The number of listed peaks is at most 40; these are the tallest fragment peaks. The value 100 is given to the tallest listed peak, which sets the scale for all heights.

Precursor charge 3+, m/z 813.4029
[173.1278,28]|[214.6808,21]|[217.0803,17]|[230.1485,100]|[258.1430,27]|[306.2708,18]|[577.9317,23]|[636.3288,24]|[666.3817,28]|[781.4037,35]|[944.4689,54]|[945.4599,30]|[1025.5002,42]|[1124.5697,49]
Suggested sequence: [+57.0215]-TVLQHPEYVNQQYDTSFIAK (very low, 30%) / anything else (moderate, 70%)
Peaks accounted for: y6 = 666.3817 | y7 = 781.4037 | y8 = 944.4689 | b2 = 258.1430 | b8 = 1025.5002 | b9 = 1124.5697 | a2 = 230.1485 | int(DT) = 217.0803

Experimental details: Organism: Paramecium tetraurelia. Proteolytic enzyme: trypsin. Data acquired on timsTOF Pro 2.